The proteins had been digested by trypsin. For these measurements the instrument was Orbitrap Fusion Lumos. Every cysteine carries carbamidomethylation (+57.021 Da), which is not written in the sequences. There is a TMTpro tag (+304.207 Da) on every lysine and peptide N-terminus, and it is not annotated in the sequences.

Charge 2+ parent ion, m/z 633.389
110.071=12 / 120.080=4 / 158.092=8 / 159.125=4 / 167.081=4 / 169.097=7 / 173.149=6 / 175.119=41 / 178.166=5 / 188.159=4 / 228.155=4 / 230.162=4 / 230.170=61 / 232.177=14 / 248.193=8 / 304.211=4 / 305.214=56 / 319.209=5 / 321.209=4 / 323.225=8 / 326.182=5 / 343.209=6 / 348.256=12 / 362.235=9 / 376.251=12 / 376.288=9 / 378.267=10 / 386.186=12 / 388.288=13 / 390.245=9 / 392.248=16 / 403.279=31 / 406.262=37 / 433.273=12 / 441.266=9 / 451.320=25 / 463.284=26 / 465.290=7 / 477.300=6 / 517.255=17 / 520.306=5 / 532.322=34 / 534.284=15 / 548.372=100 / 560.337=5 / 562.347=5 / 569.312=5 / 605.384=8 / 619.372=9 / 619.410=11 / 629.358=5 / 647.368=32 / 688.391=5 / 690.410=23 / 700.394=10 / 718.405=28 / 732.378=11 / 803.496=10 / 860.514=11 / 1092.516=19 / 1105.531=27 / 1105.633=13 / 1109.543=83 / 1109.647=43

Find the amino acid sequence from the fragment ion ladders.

The neutral mass calculated from the precursor m/z 633.389 and charge 2+ is 1264.763 Da.

With water plus a proton (19.018) as the starting point, the y ladder from the C-terminus reads:
y1 451.320: +432.302 = K(+304.21)
y2 548.372: +97.052 = P
y3 619.410: +71.038 = A
y5 803.496: +184.086 = a gap consistent with P + S
y6 860.514: +57.018 = G
Step from the last y ion to MH+: 405.26 = T with the terminal +304.21

Take a proton (1.007) as the start and read the b series from the N-terminus:
b1 406.262: +405.255 = T with the terminal +304.21
b2 463.284: +57.022 = G
b3 560.337: +97.053 = P
b4 647.368: +87.031 = S
b5 718.405: +71.037 = A
Last b ion to whole peptide (MH+, less water): 529.36 = a gap consistent with K(+304.21) + P

It matches TGPSAPK, which is 1264.764 Da by calculation.

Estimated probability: 99%
Marked peaks: 548.372: y(2), 305.214: intact tag, 406.262: b(1), 647.368: b(4), 718.405: b(5), 463.284: b(2), 451.320: y(1), 690.410: a(5), 619.410: y(3), 860.514: y(6), 378.267: a(1), 803.496: y(5), 700.394: b(5)-H2O, 619.372: a(4), 629.358: b(4)-H2O, 560.337: b(3)